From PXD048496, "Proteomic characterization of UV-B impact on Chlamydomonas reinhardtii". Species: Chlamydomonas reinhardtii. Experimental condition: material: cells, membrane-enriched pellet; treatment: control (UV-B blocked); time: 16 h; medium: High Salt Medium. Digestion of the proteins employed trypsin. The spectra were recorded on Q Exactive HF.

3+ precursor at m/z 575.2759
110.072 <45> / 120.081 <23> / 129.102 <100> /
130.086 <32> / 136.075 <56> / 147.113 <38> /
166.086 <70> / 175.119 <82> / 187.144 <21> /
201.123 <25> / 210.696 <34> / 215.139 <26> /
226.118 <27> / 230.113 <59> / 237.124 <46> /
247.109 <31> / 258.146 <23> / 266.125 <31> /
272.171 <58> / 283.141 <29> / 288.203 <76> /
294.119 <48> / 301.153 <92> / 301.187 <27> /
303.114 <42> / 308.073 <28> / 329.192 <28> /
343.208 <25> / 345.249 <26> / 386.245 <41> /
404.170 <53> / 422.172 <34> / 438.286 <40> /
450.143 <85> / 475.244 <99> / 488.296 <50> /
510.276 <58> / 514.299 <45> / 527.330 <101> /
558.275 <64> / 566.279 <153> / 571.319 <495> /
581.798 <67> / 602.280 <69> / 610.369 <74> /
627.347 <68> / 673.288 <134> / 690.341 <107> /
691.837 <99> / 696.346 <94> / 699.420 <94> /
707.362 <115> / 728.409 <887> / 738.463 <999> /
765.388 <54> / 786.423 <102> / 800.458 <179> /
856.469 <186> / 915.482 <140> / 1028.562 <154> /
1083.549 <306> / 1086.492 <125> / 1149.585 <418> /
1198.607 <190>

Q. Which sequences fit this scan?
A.
* VM[+15.9949]C[+57.0215]AAM[+15.9949]LDTKGPEIR (prob. 99%)

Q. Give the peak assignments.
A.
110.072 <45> unknown / 120.081 <23> unknown / 129.102 <100> unknown /
130.086 <32> unknown / 136.075 <56> unknown / 147.113 <38> unknown /
166.086 <70> unknown / 175.119 <82> y1 / 187.144 <21> unknown /
201.123 <25> unknown / 210.696 <34> unknown / 215.139 <26> unknown /
226.118 <27> unknown / 230.113 <59> unknown / 237.124 <46> unknown /
247.109 <31> b2 / 258.146 <23> unknown / 266.125 <31> unknown /
272.171 <58> unknown / 283.141 <29> unknown / 288.203 <76> y2 /
294.119 <48> unknown / 301.153 <92> unknown / 301.187 <27> unknown /
303.114 <42> unknown / 308.073 <28> unknown / 329.192 <28> unknown /
343.208 <25> unknown / 345.249 <26> unknown / 386.245 <41> unknown /
404.170 <53> unknown / 422.172 <34> unknown / 438.286 <40> unknown /
450.143 <85> unknown / 475.244 <99> unknown / 488.296 <50> unknown /
510.276 <58> unknown / 514.299 <45> y4 / 527.330 <101> unknown /
558.275 <64> unknown / 566.279 <153> unknown / 571.319 <495> y5 /
581.798 <67> unknown / 602.280 <69> unknown / 610.369 <74> unknown /
627.347 <68> unknown / 673.288 <134> unknown / 690.341 <107> unknown /
691.837 <99> unknown / 696.346 <94> unknown / 699.420 <94> y6 /
707.362 <115> unknown / 728.409 <887> unknown / 738.463 <999> unknown /
765.388 <54> unknown / 786.423 <102> unknown / 800.458 <179> y7 /
856.469 <186> unknown / 915.482 <140> y8 / 1028.562 <154> y9 /
1083.549 <306> unknown / 1086.492 <125> unknown / 1149.585 <418> unknown /
1198.607 <190> unknown

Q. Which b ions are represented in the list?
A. b2.

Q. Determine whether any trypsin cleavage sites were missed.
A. The count is 1, after K10.